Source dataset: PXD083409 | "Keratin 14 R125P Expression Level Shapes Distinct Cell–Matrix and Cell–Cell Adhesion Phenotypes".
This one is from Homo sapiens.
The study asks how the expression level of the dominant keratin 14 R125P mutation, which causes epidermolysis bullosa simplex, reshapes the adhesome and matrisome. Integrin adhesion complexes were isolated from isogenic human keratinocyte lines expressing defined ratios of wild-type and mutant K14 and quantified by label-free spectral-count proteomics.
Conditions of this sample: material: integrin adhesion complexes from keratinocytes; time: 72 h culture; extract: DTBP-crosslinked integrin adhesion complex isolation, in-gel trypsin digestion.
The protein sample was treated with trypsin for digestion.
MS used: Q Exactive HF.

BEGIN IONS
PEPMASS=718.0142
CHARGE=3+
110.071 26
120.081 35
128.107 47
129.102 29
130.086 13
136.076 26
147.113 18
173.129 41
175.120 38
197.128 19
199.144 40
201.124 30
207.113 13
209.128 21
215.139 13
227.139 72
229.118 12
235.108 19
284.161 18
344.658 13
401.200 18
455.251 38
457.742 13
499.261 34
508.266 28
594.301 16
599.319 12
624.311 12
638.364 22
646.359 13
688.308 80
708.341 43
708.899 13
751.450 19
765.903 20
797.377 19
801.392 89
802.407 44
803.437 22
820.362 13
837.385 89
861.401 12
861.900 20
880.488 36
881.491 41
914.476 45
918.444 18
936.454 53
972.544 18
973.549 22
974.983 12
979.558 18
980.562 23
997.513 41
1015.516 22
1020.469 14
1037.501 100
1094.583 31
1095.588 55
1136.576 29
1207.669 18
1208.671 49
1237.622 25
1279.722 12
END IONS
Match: NPMDYPVEDAFC(cam)KPQLVK isolated at M+1 (25%); alternatively (cam)-SSLLDDLLTESEDM(ox)AQRR (5%)
Peak identities (top candidate): 120.081 [immonium F], 129.102 [y1-H2O], 130.086 [y1-NH3], 136.076 [immonium Y], 147.113 [y1], 765.903 [y13++]